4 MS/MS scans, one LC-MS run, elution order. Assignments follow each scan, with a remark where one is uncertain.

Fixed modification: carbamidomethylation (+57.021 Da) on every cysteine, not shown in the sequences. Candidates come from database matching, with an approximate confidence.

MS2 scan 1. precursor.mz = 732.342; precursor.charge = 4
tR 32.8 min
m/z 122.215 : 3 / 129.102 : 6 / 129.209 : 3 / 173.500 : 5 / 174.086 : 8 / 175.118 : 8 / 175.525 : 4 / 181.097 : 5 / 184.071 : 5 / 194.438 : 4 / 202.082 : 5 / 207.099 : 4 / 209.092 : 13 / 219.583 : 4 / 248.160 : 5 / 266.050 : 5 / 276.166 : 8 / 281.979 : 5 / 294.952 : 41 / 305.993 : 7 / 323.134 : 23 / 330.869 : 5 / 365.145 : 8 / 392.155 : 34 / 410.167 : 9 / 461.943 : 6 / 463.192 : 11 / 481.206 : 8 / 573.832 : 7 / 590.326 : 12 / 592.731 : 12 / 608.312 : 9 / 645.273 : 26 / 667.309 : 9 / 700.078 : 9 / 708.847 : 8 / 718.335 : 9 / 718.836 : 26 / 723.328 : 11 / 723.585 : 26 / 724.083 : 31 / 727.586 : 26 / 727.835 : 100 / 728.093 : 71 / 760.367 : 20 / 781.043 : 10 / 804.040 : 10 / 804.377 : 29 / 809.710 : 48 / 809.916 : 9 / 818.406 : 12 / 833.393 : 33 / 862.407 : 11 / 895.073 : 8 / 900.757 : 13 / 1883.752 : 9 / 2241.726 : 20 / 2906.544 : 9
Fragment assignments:
174.09,internal-NS-28
175.12,y1
184.07,internal-NS-18
202.08,internal-NS
209.09,b2-18
276.17,y2
323.13,b3-18
410.17,b4-18
481.21,b5-18
590.33,y5
645.27,b12-18(2+)
727.59,prec-18(4+)
727.84,prec-17(4+)
728.09,prec-17(4+) iso1
760.37,y13(2+)
809.71,y21(3+)
809.92,y14(2+)
818.41,y7
833.39,y22(3+)
862.41,y23(3+)
Best candidate: EPNSASSTHQMHVSLKEDENNSNITR picked at isotope +1 (highly likely)
Monoisotopic mass: 2924.3319 Da
Cleavages seen: 9 of 25
Protein match: Outer kinetochore KNL1 complex subunit KNL1 (KNL1, Q8NG31)
Residues whose order the peaks leave open: E1-N3, S6-H12, S14-E19, S22-I24

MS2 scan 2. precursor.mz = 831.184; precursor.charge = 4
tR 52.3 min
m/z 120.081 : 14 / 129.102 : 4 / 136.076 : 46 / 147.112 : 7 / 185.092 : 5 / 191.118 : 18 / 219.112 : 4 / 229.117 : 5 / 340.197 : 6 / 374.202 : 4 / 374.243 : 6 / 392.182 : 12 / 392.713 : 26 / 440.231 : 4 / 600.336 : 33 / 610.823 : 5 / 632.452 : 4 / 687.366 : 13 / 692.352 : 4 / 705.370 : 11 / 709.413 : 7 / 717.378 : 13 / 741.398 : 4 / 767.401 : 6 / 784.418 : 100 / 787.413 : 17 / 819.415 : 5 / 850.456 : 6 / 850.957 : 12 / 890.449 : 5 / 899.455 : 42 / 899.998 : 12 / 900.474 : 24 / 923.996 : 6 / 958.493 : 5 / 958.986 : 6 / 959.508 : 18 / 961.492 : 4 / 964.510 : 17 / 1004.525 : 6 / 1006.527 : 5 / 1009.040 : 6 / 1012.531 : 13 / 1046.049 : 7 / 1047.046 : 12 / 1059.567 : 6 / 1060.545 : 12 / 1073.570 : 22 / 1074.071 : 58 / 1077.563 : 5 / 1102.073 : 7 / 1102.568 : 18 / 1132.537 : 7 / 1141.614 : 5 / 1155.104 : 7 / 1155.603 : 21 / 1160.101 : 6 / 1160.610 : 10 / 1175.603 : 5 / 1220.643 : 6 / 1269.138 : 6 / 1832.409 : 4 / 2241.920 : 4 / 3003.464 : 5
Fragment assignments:
120.08,imm. F
129.10,y1-18
136.08,imm. Y
147.11,y1
185.09,internal-PS
191.12,a2
219.11,b2
229.12,internal-VE
340.20,internal-PNK
374.24,y3
392.18,internal-VEY
392.71,y7(2+)
600.34,y5
687.37,y6
767.40,y7-17
784.42,y7
787.41,y14(2+)
899.46,y8
924.00,b17(2+)
958.49,y17(2+)
959.51,b18(2+)
964.51,y26(3+)
1006.53,y18-17(2+)
1009.04,b19(2+)
1012.53,y9
1073.57,b20(2+)
1074.07,b20(2+) iso1
1102.07,y20(2+)
1102.57,y20(2+) iso1
1155.10,b21(2+)
1155.60,b21(2+) iso1
1175.60,y10
1269.14,b23(2+)
Best candidate: AFPNKQGYVLSSIEGRVAVEYLDPSPEVQK picked at isotope +1 (highly likely)
Monoisotopic mass: 3319.7089 Da
Cleavages seen: 16 of 29
Protein match: Mitotic checkpoint protein BUB3 (BUB3, O43684)
Residues whose order the peaks leave open: A1-F2, P3-N4, K5-L10, S11-I13, E14-R16, P26-E27, V28-Q29

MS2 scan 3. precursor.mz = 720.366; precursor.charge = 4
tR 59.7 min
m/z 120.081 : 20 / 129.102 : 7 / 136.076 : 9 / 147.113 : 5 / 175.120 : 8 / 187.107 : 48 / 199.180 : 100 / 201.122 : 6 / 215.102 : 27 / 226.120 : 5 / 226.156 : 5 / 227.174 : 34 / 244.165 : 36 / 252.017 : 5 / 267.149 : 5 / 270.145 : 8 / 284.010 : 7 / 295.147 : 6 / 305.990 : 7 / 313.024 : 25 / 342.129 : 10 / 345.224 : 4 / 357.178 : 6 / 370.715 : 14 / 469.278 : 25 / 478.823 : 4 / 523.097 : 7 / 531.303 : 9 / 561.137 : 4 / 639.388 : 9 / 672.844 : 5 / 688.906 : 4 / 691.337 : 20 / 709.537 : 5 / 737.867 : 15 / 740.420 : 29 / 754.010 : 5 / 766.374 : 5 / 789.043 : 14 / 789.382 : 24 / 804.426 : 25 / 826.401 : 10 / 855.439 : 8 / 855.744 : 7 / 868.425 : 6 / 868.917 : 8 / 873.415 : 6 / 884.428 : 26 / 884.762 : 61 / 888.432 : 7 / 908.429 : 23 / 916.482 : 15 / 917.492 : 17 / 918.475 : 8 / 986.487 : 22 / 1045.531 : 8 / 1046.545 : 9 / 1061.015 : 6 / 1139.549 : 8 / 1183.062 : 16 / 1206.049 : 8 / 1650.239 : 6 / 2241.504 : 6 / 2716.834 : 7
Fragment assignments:
120.08,imm. F
129.10,y1-18
136.08,imm. Y
147.11,y1
199.18,a2
226.16,y2-18
227.17,b2
244.17,y2
469.28,y4
639.39,y6
672.84,y12(2+)
826.40,y22(3+)
868.43,y15(2+)
884.43,y24(3+)
884.76,y24(3+) iso1
916.48,y8
917.49,y8 iso1
986.49,y17(2+)
1045.53,y9
1139.55,b21-18(2+)
Best candidate: IISSLSSAFHVFEDGNKENYGLPQPK picked at isotope +1 (more likely than not); IISSLSSAFHVFEDGN(+0.98)KENYGLPQPK (less likely)
Protein match: Mitotic checkpoint serine/threonine-protein kinase BUB1 (BUB1, O43683)

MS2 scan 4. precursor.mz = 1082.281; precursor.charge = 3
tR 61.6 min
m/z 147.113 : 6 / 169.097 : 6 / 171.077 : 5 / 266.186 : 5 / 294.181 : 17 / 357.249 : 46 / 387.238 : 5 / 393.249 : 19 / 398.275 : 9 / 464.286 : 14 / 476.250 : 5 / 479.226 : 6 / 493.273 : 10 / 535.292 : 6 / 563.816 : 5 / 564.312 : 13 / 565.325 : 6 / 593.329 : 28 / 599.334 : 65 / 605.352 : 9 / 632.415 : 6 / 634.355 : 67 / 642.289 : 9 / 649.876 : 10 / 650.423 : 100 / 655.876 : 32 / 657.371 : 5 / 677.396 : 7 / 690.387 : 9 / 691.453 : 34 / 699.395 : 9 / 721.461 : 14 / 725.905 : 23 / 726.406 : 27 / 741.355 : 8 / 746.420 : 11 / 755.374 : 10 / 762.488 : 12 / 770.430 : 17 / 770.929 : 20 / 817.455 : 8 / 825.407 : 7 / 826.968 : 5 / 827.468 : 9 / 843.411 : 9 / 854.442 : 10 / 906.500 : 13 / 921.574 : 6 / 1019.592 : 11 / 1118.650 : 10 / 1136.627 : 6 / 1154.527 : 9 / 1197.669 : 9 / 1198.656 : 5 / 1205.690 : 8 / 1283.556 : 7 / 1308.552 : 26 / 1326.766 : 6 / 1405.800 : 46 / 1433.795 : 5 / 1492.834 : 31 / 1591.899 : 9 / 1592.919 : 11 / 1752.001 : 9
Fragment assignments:
147.11,y1
294.18,internal-PPV
357.25,y3
393.25,internal-PPVV
493.27,internal-PPLAN
564.31,internal-PPLANA
650.42,y6
721.46,y7
921.57,y9
1118.65,y11-18
1198.66,b12
1405.80,y14
1492.83,y15
1591.90,y16
Best candidate: (+42.01)-EAPPVVPPLANAISAALVSPATSQSIAPPVPLK (highly likely)
Monoisotopic mass: 3243.8119 Da
Cleavages seen: 9 of 32
Protein match: Mitotic checkpoint serine/threonine-protein kinase BUB1 (BUB1, O43683)
Residues whose order the peaks leave open: E1-A12, I13-L17, P20-Q24, S25-I26, P28-V30, P31-L32

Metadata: The sample analysed here came from Homo sapiens. Digestion protease: trypsin. The fragmentation method was HCD.